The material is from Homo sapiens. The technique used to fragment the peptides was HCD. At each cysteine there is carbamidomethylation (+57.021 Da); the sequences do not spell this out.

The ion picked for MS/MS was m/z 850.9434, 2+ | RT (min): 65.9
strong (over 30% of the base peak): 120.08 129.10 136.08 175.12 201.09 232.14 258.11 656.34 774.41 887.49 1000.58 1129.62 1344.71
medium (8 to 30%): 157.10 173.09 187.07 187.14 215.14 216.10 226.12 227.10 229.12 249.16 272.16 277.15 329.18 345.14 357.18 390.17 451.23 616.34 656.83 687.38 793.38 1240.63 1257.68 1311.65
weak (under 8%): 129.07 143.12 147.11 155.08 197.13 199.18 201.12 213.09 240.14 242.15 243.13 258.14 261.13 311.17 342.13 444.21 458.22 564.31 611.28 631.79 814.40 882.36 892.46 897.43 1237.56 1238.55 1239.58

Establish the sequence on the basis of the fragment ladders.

In neutral form, the 2+ precursor at m/z 850.9434 has a mass of 1699.872 Da.

Start at 19.018 (water plus a proton) and follow the y series from the C-terminus:
y1 175.12: +156.10 = R
y2 232.14: +57.02 = G
y(n) 616.34: +384.20 = a gap that this step does not resolve
y(n) 687.38: +71.04 = A
y(n) 774.41: +87.03 = S
y(n) 887.49: +113.08 = L/I
y(n) 1000.58: +113.09 = L/I
y(n) 1129.62: +129.04 = E
y(n) 1257.68: +128.06 = Q
y(n) 1344.71: +87.03 = S
Between the last y ion and the whole peptide (MH+): 356.17 = a gap that this step does not resolve

b ions: N-terminus first, starting mass one proton (1.007):
b2 201.09: +200.08 = a gap that fits A + E (order open)
b3 258.11: +57.02 = G
b4 357.18: +99.07 = V
b5 444.21: +87.03 = S
b(n) 814.40: +370.19 = a gap that this step does not resolve

These singly charged ions give only part of the sequence: [200.08 Da]GVSQELLSA[384.20 Da]GR. Mass does not tell L from I, so L stands for either.

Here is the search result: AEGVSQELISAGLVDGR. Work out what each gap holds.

AE weighs 200.080, for the gap of 200.08.
GLVD weighs 384.201, for the gap of 384.20.
Calculated mass 1699.874 Da; observed 1699.872 Da.

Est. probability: 0.99
Ion assignments: y8 = 774.41 | y2 = 232.14 | b3 = 258.11 | y13 = 1344.71 | y9 = 887.49 | internal-GV-CO = 129.10 | b2 = 201.09 | y10 = 1000.58 | y11 = 1129.62 | y1 = 175.12 | y7 = 687.38 | a4 = 329.18 | y12 = 1257.68 | y6 = 616.34 | internal-SQ = 216.10 | internal-SQE = 345.14 | a2 = 173.09 | internal-ISA = 272.16 | internal-GV = 157.10 | internal-EG = 187.07 | b4 = 357.18 | internal-EL-CO = 215.14 | internal-EL = 243.13 | internal-IS = 201.12 | internal-AG = 129.07 | internal-SQEL = 458.22 | b5 = 444.21 | internal-AGL = 242.15 | b8 = 814.40